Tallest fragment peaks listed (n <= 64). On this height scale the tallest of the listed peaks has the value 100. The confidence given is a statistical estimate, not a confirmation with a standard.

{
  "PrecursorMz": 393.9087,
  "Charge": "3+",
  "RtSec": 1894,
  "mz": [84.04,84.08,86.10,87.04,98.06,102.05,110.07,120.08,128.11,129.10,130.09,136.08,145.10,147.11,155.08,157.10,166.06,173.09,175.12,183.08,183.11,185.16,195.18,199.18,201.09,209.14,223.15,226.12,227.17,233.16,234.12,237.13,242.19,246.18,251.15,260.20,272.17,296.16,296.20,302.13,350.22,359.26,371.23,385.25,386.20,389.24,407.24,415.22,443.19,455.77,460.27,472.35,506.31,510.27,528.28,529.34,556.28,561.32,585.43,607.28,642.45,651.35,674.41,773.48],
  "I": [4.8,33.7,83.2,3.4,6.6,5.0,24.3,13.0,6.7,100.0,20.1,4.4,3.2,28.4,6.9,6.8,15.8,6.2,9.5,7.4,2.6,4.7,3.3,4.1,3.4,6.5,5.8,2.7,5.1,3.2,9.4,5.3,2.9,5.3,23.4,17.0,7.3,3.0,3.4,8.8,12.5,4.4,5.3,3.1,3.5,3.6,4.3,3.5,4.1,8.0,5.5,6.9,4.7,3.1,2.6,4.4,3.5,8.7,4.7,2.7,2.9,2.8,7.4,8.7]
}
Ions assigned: 147.11 = y1, 260.20 = y2, 389.24 = y3, 460.27 = y4, 561.32 = y5, 674.41 = y6, 773.48 = y7, 455.77 = y8 2+, 157.10 = b2, 407.24 = b4, 506.31 = b5, 130.09 = y1-NH3, 371.23 = y3-H2O, 129.10 = a2, 242.19 = a3, 145.10 = TA-CO internal, 155.08 = TA-H2O internal, 173.09 = TA internal, 183.08 = AE-H2O internal, 201.09 = AE internal, 209.14 = HV-CO internal, 223.15 = IH-CO internal, 237.13 = HV internal, 251.15 = IH internal, 302.13 = TAE internal, 350.22 = VIH internal, 415.22 = ITAE internal, 84.04 = immonium E-H2O, 84.08 = immonium K-NH3, 86.10 = immonium L/I, 102.05 = immonium E, 110.07 = immonium H
Leading candidate: GVIHVITAELK
Certainty: 99%
Calculated mass: 1178.7023 Da | Intensity explained: 75% | Bonds covered: 9 of 10 | Precursor neutral mass: 1178.704 Da | Order not shown by the fragments: G1-V2

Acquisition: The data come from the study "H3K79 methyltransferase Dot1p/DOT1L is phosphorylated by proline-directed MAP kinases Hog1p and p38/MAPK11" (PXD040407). The sample under study is from Saccharomyces cerevisiae. Protein cleavage by trypsin. Instrument for these spectra: Q Exactive HF.